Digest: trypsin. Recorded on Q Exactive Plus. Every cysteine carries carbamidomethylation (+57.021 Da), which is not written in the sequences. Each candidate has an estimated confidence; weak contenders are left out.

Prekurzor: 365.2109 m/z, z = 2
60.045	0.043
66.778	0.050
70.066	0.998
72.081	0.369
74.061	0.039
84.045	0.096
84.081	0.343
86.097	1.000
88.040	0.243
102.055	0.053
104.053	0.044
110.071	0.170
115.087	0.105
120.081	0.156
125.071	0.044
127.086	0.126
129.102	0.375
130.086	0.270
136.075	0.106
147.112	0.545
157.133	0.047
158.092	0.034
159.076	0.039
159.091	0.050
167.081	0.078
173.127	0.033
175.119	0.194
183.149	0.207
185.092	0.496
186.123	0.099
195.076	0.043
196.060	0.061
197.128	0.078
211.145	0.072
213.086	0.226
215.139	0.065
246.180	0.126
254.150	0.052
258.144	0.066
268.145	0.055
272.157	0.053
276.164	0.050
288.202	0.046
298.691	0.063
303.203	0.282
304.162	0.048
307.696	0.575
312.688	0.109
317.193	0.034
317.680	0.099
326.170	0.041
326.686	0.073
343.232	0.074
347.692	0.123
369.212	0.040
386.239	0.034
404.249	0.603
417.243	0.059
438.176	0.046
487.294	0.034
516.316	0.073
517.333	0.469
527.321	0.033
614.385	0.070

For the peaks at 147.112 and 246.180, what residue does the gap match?
Subtraction gives 99.068, which matches the residue mass of valine (V) (99.068).

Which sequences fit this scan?
DPITGVK (confidence 99%)

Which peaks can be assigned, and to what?
86.097 immonium L/I, 70.066 immonium P, 404.249 y4, 307.696 y6^2+, 147.112 y1, 185.092 a2, 517.333 y5, 129.102 y1-H2O, 72.081 immonium V, 84.081 immonium K-NH3, 303.203 y3, 130.086 y1-NH3, 88.040 a1, 213.086 b2, 183.149 PI-CO internal, 246.180 y2, 197.128 IT-H2O internal, 211.145 PI internal, 614.385 y6, 258.144 TGV internal, 215.139 IT internal, 298.691 y6-H2O^2+, 272.157 ITG internal, 254.150 ITG-H2O internal, 195.076 b2-H2O, 326.170 b3, 369.212 PITG internal, 159.076 TG internal, 74.061 immonium T, 386.239 y4-H2O

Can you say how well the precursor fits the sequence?
Calculated m/z: 365.2107; error: +0.5 ppm.

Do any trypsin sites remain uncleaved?
No missed sites.

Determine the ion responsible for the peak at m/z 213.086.
Ion: b2. m/z: 213.086. Corresponds to the first 2 residues (DP), charge 1+.

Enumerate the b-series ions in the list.
b2 and b3.